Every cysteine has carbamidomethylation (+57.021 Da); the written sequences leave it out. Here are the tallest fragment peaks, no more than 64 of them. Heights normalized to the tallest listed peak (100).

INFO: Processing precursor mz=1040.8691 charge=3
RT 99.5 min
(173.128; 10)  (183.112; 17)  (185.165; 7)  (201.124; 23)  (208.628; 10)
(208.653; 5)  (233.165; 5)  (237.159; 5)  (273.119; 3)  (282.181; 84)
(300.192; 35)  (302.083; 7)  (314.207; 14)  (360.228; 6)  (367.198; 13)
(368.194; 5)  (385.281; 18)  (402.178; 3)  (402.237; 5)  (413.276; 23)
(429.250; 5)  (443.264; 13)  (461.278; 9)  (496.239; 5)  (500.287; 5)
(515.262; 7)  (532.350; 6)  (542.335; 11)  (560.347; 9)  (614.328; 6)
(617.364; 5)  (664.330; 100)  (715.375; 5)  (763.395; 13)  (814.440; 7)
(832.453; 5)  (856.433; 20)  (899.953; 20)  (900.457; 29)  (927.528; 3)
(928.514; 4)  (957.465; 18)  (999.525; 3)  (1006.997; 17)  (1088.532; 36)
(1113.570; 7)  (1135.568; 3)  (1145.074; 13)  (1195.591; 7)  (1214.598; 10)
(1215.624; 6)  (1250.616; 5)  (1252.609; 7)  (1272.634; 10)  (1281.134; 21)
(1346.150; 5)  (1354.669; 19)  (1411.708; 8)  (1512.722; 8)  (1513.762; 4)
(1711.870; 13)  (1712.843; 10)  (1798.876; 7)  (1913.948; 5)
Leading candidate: VTVLFGNTIYVDSPGETLTNVHVPAEGYK
P(correct): 99%
Other possibilities: nothing close
Chemical formula: C142H218N34O45
Calculated mass: 3119.5815 Da
Precursor error: +1.3 ppm
Cleavages seen: 20 of 28
Interpreted peaks:
(173.128; 10)[a(2)]  (183.112; 17)[b(2)-H2O]  (185.165; 7)[n/a]  (201.124; 23)[b(2)]  (208.628; 10)[n/a]
(208.653; 5)[n/a]  (233.165; 5)[n/a]  (237.159; 5)[n/a]  (273.119; 3)[int GNT]  (282.181; 84)[b(3)-H2O]
(300.192; 35)[b(3)]  (302.083; 7)[n/a]  (314.207; 14)[int TVL]  (360.228; 6)[int VLF]  (367.198; 13)[y(3)]
(368.194; 5)[n/a]  (385.281; 18)[a(4)]  (402.178; 3)[n/a]  (402.237; 5)[n/a]  (413.276; 23)[b(4)]
(429.250; 5)[n/a]  (443.264; 13)[n/a]  (461.278; 9)[int TVLF]  (496.239; 5)[y(4)]  (500.287; 5)[n/a]
(515.262; 7)[n/a]  (532.350; 6)[a(5)]  (542.335; 11)[b(5)-H2O]  (560.347; 9)[b(5)]  (614.328; 6)[n/a]
(617.364; 5)[b(6)]  (664.330; 100)[y(6)]  (715.375; 5)[n/a]  (763.395; 13)[y(7)]  (814.440; 7)[b(8)-H2O]
(832.453; 5)[b(8)]  (856.433; 20)[y(16)++]  (899.953; 20)[y(17)++]  (900.457; 29)[y(8)]  (927.528; 3)[b(9)-H2O]
(928.514; 4)[b(9)-NH3]  (957.465; 18)[y(18)++]  (999.525; 3)[y(9)]  (1006.997; 17)[y(19)++]  (1088.532; 36)[y(20)++]
(1113.570; 7)[y(10)]  (1135.568; 3)[n/a]  (1145.074; 13)[y(21)++]  (1195.591; 7)[y(22)++]  (1214.598; 10)[y(11)]
(1215.624; 6)[n/a]  (1250.616; 5)[n/a]  (1252.609; 7)[y(23)++]  (1272.634; 10)[y(24)-NH3++]  (1281.134; 21)[y(24)++]
(1346.150; 5)[y(25)-NH3++]  (1354.669; 19)[y(25)++]  (1411.708; 8)[y(13)-NH3]  (1512.722; 8)[n/a]  (1513.762; 4)[n/a]
(1711.870; 13)[y(16)]  (1712.843; 10)[n/a]  (1798.876; 7)[y(17)]  (1913.948; 5)[y(18)]

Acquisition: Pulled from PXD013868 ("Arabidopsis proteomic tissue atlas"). The biological material was derived from Arabidopsis thaliana. Conditions of this sample: strain: Columbia-0; genotype: wild type. The proteins were cleaved with trypsin. How were the spectra acquired? On Q Exactive HF, using HCD.